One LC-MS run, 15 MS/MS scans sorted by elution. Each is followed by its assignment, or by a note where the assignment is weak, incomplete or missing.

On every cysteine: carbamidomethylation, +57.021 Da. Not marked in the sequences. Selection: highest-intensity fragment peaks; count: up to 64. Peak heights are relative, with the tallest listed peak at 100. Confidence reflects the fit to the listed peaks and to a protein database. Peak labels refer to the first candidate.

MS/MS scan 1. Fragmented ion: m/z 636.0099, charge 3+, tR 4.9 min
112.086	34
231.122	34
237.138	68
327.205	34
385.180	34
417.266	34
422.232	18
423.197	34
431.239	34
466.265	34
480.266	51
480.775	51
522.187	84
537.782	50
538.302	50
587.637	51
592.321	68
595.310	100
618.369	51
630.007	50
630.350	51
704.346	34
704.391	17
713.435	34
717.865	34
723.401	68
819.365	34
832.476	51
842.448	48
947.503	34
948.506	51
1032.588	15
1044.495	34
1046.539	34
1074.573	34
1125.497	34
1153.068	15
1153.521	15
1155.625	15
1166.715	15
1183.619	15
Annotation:
832.476	y8
947.503	y9
1046.539	y10
1183.619	y11
592.321	y11 2+
595.310	b5
723.401	b6
480.266	b8 2+
1074.573	b9
537.782	b9 2+
842.448	b7-H2O
630.007	p-H2O 3+
423.197	internal-HVDA
112.086	imm. R-NH3
Hits:
- GFRPHKHVDASGSINRK (90%)

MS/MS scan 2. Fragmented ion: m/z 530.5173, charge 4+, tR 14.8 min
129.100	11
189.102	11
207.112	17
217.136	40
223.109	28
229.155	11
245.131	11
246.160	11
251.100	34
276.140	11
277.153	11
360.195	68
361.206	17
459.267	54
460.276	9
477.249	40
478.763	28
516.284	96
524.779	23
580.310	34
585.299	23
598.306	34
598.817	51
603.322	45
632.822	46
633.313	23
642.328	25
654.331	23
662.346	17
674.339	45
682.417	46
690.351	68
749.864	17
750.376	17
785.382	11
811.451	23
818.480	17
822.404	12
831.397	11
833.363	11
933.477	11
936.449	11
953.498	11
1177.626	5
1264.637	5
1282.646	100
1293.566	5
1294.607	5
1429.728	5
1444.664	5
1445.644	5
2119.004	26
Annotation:
360.195	y3
459.267	y4
516.284	y5
603.322	y6
690.351	y7
953.498	b9
477.249	b9 2+
598.306	b11 2+
1282.646	b12
1429.728	b13
585.299	y6-H2O
936.449	b9-NH3
524.779	b10-H2O 2+
1264.637	b12-H2O
632.822	b12-H2O 2+
633.313	b12-NH3 2+
749.864	b14-H2O 2+
Hits:
- LTGRHETASIESFSSGVANR (90%)

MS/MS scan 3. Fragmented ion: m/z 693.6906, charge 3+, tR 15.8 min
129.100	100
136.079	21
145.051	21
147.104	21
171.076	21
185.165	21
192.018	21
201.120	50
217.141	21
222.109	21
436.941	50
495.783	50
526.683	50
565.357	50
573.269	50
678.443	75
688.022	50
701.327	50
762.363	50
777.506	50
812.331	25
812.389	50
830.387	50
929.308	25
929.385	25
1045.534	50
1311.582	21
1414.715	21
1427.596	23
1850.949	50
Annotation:
565.357	y4
678.443	y5
777.506	y6
812.389	y13 2+
1850.949	y15
701.327	b12 2+
830.387	b14-H2O 2+
201.120	a2
688.022	p-NH3 3+
136.079	imm. Y
Hits:
- VEVKTNEEDEEVLYKVR (90%)

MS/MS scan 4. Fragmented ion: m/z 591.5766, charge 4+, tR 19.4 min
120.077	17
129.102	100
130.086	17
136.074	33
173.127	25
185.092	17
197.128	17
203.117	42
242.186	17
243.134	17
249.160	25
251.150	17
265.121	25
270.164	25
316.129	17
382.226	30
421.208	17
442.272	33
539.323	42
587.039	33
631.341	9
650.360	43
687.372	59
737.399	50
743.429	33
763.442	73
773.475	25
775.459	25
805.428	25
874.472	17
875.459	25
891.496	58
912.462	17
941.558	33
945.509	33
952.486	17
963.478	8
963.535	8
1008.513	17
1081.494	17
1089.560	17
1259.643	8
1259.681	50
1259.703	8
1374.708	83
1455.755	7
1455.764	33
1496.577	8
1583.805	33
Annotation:
874.472	y7
945.509	y8
1259.681	y12
687.372	y13 2+
650.360	b6
763.442	b7
382.226	b7 2+
891.496	b8
129.102	y1-H2O
130.086	y1-NH3
1455.755	y14-NH3
1583.805	y15-NH3
Hits:
- KAHLAEIQVNGGSIADKVQWAK (90%)

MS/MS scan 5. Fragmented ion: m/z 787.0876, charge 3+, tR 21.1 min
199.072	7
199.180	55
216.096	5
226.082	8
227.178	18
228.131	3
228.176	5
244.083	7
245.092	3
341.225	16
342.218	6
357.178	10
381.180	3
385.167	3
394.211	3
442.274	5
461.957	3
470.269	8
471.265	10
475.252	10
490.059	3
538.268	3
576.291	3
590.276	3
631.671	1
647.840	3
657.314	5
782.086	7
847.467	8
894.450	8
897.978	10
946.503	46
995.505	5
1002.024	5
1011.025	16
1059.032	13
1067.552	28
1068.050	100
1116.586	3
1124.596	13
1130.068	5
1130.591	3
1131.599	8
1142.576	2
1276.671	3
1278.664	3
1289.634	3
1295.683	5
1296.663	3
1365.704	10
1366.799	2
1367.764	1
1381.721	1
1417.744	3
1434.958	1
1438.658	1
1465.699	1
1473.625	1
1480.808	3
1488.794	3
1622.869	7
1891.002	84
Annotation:
475.252	y4
590.276	y5
1131.599	y10
647.840	y11 2+
1365.704	y12
227.178	b2
341.225	b3
470.269	b4
1276.671	y11-H2O
1381.721	b14-NH3
199.180	a2
357.178	internal-INE
Hits:
- IINEPTAAAIAYGLDKKDAQEK (90%)

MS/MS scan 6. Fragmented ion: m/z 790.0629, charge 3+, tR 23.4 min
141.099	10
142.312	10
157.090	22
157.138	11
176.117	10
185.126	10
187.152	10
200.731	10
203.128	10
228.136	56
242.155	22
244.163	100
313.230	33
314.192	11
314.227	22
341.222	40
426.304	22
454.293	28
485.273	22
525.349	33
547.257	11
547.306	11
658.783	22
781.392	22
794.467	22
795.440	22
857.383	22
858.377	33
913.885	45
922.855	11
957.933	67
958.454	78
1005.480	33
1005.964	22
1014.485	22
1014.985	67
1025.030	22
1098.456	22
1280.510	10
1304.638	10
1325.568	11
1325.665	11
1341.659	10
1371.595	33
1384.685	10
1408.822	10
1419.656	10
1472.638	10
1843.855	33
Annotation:
244.163	y2
1843.855	y17
957.933	y18 2+
1014.485	y19 2+
228.136	b3
341.222	b4
525.349	b6
1005.480	b20 2+
1005.964	y19-NH3 2+
Hits:
- VGAIIAQTCLGTLVNHGCGSDPK (90%)

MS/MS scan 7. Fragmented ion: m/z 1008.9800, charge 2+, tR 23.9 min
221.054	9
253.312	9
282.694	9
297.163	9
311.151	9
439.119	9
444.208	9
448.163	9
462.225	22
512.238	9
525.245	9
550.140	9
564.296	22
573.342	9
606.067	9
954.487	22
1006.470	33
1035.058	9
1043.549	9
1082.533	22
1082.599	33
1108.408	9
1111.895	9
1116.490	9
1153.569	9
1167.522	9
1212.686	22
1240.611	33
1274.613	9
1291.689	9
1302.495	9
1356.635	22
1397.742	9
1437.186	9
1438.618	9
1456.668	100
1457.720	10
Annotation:
954.487	y9
1082.533	y11
1153.569	y12
1240.611	y13
1456.668	y15
462.225	b5
1006.470	b11
444.208	b5-H2O
Hits:
- SSSSLVTDSAAGATAFSCGLK (90%)

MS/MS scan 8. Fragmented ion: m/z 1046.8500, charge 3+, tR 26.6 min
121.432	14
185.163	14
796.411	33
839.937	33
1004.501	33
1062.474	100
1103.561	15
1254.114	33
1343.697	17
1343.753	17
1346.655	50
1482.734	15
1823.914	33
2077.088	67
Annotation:
1823.914	y16
2077.088	y19
1103.561	y20 2+
1346.655	y25 2+
1062.474	b10
185.163	a2
Hits:
- IVFSGEGDQEPGVTPGDVVFVVDERPHEK (60%)

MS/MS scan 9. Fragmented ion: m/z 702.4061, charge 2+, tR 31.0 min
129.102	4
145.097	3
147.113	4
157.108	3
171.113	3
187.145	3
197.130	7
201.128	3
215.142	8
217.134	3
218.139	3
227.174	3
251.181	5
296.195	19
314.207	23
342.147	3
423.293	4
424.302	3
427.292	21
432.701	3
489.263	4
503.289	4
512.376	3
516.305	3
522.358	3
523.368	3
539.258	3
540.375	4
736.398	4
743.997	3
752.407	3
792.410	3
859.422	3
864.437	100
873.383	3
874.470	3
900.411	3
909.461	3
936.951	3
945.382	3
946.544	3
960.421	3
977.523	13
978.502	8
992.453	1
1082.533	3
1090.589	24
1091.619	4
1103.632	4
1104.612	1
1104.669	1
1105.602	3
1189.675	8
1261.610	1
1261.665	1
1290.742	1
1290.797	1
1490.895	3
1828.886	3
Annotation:
864.437	y7
977.523	y8
489.263	y8 2+
1189.675	y10
215.142	b2
314.207	b3
427.292	b4
540.375	b5
157.108	y1-H2O
197.130	b2-H2O
296.195	b3-H2O
522.358	b5-H2O
187.145	a2
227.174	internal-IL
Hits:
- ITVILPNFPYAR (90%)

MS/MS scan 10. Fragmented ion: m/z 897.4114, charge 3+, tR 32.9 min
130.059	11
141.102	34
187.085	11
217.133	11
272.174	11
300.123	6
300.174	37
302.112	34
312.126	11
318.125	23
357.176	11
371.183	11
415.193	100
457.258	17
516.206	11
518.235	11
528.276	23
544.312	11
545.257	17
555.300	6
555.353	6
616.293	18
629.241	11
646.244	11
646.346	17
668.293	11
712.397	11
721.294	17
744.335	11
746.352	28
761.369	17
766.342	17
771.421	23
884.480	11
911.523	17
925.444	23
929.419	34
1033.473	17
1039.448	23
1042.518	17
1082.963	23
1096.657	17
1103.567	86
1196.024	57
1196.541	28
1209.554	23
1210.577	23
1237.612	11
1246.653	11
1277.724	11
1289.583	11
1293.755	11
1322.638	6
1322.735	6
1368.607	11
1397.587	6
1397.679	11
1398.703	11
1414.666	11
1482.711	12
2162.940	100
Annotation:
766.342	y8
929.419	y9
1414.666	y13
2162.940	y19
1196.024	y21 2+
300.174	b2
415.193	b3
528.276	b4
1397.587	y13-NH3
272.174	a2
Hits:
- LWDLPCIFACENNKYGMGTSASR (90%)

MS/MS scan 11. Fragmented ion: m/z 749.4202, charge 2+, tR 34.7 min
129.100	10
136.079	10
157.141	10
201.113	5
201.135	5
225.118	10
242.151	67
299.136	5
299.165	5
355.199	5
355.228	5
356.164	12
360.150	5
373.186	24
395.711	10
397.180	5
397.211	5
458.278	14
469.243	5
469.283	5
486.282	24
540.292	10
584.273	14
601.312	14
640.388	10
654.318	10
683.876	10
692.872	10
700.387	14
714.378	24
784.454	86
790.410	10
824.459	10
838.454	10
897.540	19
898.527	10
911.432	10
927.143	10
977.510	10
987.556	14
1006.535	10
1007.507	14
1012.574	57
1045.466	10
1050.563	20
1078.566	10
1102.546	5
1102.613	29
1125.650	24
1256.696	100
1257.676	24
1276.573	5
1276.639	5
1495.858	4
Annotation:
784.454	y8
897.540	y9
1012.574	y10
1125.650	y11
1256.696	y12
692.872	y13 2+
242.151	b2
373.186	b3
486.282	b4
601.312	b5
714.378	b6
129.100	y1-H2O
683.876	y13-H2O 2+
356.164	b3-NH3
469.243	b4-NH3
584.273	b5-NH3
458.278	a4
Hits:
- LQMLDLPGIIEGAK (80%)
- IQMLDLPGIIEGAK (10%)
Leucine and isoleucine cannot be told apart here.

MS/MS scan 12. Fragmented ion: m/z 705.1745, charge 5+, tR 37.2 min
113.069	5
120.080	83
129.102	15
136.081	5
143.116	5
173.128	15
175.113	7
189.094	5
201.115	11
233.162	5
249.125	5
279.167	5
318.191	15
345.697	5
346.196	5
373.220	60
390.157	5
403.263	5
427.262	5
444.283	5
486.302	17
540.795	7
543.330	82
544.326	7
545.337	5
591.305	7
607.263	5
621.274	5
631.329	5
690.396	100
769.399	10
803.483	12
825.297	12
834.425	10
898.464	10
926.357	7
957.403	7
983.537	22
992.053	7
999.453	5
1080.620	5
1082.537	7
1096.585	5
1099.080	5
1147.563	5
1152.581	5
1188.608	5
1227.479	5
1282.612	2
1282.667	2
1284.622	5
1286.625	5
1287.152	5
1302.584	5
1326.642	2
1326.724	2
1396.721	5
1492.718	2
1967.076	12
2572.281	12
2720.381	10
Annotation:
373.220	y3
486.302	y4
543.330	y5
690.396	y6
345.697	y6 2+
803.483	y7
427.262	b4
769.399	b14 2+
983.537	b18 2+
834.425	b22 3+
2572.281	b23
1282.667	y11-NH3
120.080	imm. F
Hits:
- KLNAPPRPNFETATVDTLKEYDAFLFGIPTR (90%)

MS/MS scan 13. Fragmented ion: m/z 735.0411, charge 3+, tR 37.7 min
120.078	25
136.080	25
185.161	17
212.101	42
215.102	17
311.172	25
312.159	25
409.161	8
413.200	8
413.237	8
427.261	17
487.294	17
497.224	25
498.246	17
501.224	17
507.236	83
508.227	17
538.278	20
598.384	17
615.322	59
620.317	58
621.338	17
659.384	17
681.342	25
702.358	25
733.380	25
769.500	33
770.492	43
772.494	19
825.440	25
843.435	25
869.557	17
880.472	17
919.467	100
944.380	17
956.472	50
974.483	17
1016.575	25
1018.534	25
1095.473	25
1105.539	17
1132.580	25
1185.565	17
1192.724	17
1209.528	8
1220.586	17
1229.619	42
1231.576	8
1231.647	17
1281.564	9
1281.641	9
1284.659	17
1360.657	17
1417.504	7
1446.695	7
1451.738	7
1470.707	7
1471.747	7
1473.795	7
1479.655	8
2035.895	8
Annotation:
507.236	y5
620.317	y6
919.467	y9
1018.534	y10
1132.580	y11
1229.619	y12
615.322	y12 2+
1360.657	y13
843.435	b8
974.483	b9
1185.565	b11
1284.659	b12
1470.707	b14
312.159	b3-H2O
498.246	b5-H2O
825.440	b8-H2O
956.472	b9-H2O
212.101	internal-PN
215.102	internal-VD
311.172	internal-PNV
413.237	internal-GEIL
Hits:
- VTESVDVLMPNVGEILGGSMR (90%)

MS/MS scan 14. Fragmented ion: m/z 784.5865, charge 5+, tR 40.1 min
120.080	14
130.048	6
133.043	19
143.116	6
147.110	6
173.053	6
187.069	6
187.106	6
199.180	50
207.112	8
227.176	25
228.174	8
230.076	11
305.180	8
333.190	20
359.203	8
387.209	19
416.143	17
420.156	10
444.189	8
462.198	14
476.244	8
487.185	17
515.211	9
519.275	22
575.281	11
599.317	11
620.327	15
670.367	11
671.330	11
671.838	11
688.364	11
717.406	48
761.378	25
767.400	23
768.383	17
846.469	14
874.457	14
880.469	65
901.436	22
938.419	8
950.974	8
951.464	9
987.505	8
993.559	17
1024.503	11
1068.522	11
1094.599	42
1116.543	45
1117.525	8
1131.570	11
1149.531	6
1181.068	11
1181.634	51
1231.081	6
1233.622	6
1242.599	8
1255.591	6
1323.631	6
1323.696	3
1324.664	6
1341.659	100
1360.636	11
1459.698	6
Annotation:
147.110	y1
305.180	y3
599.317	y5
1242.599	y11
901.436	y16 2+
950.974	y17 2+
1024.503	y18 2+
1116.543	y20 2+
1181.068	y21 2+
476.244	b5
761.378	b8
874.457	b9
1131.570	b12
1360.636	b14
1459.698	b15
846.469	a9
416.143	internal-GEND
120.080	imm. F
Hits:
- FTGAVLDGLAGENDVVEPSFVDSPLFKDEGVDFFASK (90%)

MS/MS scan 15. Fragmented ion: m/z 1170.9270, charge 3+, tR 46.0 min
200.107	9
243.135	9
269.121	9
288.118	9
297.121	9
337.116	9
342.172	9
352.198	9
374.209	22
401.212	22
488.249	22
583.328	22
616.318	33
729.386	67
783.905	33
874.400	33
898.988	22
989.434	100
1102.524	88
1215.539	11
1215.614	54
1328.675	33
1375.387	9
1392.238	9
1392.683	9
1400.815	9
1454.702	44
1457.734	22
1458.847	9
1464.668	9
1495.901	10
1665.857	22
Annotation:
374.209	y3
488.249	y4
616.318	y5
874.400	y7
989.434	y8
1102.524	y9
1215.614	y10
1328.675	y11
1457.734	y12
729.386	b7
1665.857	b17
243.135	internal-EL
288.118	internal-TGE
Hits:
- ISTLDAQPASPSGDILVMVTGELLIDEEQNAQR (90%)

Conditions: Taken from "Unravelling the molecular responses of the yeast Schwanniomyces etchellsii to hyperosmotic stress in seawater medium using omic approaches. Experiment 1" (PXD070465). Cells lysed, protein cleaned on 1D SDS-PAGE gel, trypsin digestion; nanoLC C18, 45 min gradient, TripleTOF 6600plus in SWATH mode, spectral library from gel slices. The digest was prepared with trypsin. Instrument for these spectra: TripleTOF 6600+.